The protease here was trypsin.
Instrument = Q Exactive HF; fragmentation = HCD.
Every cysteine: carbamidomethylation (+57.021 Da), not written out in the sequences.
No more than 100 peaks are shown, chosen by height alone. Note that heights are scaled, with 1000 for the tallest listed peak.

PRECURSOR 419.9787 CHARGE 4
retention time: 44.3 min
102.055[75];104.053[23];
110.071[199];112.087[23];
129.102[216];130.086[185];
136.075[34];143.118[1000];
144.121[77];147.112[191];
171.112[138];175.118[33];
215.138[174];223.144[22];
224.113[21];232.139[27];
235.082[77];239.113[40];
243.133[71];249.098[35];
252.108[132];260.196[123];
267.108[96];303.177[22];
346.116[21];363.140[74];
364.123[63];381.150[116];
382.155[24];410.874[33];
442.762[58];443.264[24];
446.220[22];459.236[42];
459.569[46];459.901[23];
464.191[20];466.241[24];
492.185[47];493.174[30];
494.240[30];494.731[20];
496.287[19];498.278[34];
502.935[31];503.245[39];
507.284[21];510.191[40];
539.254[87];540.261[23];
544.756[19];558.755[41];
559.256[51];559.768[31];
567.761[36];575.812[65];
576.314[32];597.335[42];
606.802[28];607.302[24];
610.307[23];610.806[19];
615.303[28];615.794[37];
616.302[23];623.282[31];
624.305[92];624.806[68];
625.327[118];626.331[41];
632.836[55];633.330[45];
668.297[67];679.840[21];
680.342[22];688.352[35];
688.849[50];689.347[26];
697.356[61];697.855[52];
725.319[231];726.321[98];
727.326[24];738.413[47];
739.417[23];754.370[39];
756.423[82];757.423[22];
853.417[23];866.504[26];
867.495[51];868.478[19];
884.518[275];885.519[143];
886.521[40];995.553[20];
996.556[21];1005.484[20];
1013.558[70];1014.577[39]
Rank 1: GIIENHEPLREELK, very strong
Calculated mass: 1675.8893 Da
Mass error: -2.2 ppm
Explained intensity: 68%
Bond coverage: 8 of 13
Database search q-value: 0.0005
Specificity: one end was not made by the enzyme
Residues the ladder does not order: G1-I2, P8-E12
Fragment ions:
  147.11 y1
  260.20 y2
  884.52 y7
  442.76 y7++
  1013.56 y8
  507.28 y8++
  575.81 y9++
  632.84 y10++
  697.36 y11++
  502.94 y12+++
  171.11 b2
  129.10 y1-H2O
  130.09 y1-NH3
  866.50 y7-H2O
  867.50 y7-NH3
  995.55 y8-H2O
  498.28 y8-H2O++
  688.35 y11-H2O++
  688.85 y11-NH3++
  143.12 a2
  215.14 internal IE-CO
  224.11 internal NH-CO
  239.11 internal HE-CO
  243.13 internal IE
  249.10 internal HE-H2O
  252.11 internal NH
  267.11 internal HE
  363.14 internal ENH-H2O
  381.15 internal ENH
  496.29 internal EPLR
  510.19 internal ENHE
  625.33 internal PLREE
  738.41 internal PLREEL
  102.06 imm E
  110.07 imm H
  112.09 imm R-NH3
  144.12 a2 13C
  382.16 internal ENH 13C
  443.26 y7++ 13C
  576.31 y9++ 13C
  626.33 internal PLREE 13C
  689.35 y11-NH3++ 13C
  697.86 y11++ 13C
  739.42 internal PLREEL 13C
  885.52 y7 13C
  886.52 y7 13C2
  996.56 y8-H2O 13C